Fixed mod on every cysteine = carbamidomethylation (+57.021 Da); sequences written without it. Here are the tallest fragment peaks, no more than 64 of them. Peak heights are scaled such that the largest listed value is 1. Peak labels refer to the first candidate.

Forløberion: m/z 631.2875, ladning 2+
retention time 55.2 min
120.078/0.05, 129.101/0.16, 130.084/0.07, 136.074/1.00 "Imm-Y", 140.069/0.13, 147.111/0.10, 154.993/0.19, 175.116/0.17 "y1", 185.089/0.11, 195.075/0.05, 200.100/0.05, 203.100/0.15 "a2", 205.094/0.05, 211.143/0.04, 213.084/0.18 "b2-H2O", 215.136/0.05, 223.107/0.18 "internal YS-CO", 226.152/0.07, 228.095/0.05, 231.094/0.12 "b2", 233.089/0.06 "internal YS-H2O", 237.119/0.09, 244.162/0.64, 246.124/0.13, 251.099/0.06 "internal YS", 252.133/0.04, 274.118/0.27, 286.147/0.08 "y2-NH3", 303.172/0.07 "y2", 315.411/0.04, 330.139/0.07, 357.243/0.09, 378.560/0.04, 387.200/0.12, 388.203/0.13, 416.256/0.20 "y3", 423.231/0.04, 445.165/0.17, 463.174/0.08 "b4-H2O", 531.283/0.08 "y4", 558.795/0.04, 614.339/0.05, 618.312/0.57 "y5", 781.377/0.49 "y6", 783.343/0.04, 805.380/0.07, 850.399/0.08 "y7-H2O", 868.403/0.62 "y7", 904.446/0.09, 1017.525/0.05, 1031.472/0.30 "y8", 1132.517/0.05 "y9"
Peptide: ETYSYSDIQR (confidence 99%)
Theoretical neutral mass: 1260.5622 Da | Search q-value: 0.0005 | Measured neutral mass: 1260.560 Da

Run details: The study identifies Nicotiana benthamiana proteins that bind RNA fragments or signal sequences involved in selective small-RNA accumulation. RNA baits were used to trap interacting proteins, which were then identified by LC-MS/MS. Digest: trypsin. Fragmentation: HCD; instrument: Orbitrap Exploris 480.